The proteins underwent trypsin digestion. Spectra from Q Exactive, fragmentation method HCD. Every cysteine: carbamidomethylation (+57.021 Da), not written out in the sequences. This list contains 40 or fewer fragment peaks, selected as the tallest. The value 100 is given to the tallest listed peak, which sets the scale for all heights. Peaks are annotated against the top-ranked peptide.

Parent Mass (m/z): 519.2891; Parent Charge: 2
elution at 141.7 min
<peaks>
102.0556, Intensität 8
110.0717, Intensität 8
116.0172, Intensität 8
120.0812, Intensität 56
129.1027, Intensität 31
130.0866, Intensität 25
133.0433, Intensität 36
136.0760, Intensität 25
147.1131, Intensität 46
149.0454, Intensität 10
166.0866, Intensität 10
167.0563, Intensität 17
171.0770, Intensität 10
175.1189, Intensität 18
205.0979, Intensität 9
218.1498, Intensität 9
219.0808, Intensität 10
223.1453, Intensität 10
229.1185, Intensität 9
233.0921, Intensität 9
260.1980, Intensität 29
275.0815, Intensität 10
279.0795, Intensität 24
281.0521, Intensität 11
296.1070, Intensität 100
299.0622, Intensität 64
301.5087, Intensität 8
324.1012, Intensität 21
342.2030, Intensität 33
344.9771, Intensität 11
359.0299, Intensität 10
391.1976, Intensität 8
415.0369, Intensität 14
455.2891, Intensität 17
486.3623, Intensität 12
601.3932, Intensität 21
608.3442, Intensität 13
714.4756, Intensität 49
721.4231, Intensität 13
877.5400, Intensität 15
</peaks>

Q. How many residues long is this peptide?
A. Number of residues: 8.

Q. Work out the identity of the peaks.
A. y1 (147.1131) | y2 (260.1980) | y4 (486.3623) | y5 (601.3932) | y6 (714.4756) | y7 (877.5400) | b2 (324.1012) | y1-H2O (129.1027) | y1-NH3 (130.0866) | a1 (133.0433) | a2 (296.1070) | int. ID (229.1185) | int. IDL (342.2030) | int. IDLI (455.2891) | Y immonium (136.0760)

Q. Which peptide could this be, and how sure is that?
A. CYIDLIIK 99%

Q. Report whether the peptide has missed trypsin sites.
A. No site was missed.

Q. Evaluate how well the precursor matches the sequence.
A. The calculated m/z equals 519.2886; accordingly, the error equals +0.9 ppm.

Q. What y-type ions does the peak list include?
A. y1, y2, y4, y5, y6 and y7.